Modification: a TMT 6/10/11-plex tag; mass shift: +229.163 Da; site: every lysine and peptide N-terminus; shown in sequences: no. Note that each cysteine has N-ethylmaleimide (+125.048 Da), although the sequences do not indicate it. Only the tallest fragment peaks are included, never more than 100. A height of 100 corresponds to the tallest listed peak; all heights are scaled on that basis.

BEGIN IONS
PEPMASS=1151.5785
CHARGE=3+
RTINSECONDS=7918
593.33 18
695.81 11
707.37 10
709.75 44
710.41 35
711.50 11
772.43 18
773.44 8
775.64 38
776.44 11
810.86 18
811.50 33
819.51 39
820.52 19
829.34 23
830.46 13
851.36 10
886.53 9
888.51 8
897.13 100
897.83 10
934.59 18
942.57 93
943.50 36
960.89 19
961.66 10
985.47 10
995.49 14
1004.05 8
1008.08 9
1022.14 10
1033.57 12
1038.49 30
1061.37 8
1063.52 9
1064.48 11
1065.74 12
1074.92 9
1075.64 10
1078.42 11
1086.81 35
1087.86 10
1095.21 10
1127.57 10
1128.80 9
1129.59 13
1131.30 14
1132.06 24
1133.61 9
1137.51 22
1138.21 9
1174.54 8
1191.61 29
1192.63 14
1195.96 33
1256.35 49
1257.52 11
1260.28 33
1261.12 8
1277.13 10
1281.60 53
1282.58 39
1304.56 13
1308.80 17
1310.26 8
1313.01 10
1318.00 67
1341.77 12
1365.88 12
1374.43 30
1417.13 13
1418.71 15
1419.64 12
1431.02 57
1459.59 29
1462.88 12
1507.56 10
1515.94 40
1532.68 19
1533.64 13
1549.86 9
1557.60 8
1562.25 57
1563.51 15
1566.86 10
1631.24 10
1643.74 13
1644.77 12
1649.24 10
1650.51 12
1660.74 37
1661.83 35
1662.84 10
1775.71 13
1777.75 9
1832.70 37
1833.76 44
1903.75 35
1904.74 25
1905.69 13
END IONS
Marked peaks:
- 593.33: y5
- 709.75: b11 2+
- 772.43: b5
- 773.44: b5 M+1
- 775.64: b12 2+
- 810.86: b13 2+
- 819.51: y7
- 820.52: y7 M+1
- 829.34: b6
- 830.46: b6 M+1
- 897.13: b15 2+
- 934.59: y8
- 942.57: b7
- 943.50: b7 M+1
- 960.89: b16 2+
- 1063.52: y9
- 1074.92: b17 2+
- 1086.81: y18 2+
- 1174.54: y10-NH3
- 1191.61: y10
- 1192.63: y10 M+1
- 1195.96: b19 2+
- 1256.35: y21 2+
- 1260.28: b20 2+
- 1281.60: b10
- 1282.58: b10 M+1
- 1304.56: y11
- 1313.01: y22 2+
- 1318.00: b21 2+
- 1374.43: b22 2+
- 1418.71: b11
- 1419.64: b11 M+1
- 1431.02: b23 2+
- 1459.59: b24 2+
- 1515.94: b25 2+
- 1532.68: y12
- 1533.64: y12 M+1
- 1549.86: b12
- 1643.74: y13-NH3
- 1644.77: y13-NH3 M+1
- 1660.74: y13
- 1661.83: y13 M+1
- 1775.71: y14
- 1832.70: y15
- 1833.76: y15 M+1
- 1903.75: y16
- 1904.74: y16 M+1
Possible peptides:
1) TPSQEGLPLEHMAGDQCIQEDLLGLTFR - 99%
PTMs: only the fixed ones | Formula: C147[13C]4H239N38[15N]O49S2 | Monoisotopic mass: 3451.6955 Da | Error: +5.3 ppm | Matched intensity: 66% | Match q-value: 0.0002 | Organism: Mus musculus

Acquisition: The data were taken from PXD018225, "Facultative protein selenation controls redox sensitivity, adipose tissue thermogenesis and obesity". The sample analysed here came from Mus musculus. Protease used: trypsin. Instrument used: LTQ Orbitrap Velos. Fragmentation used: CID. The fragment scans are low resolution (about ±0.5 m/z).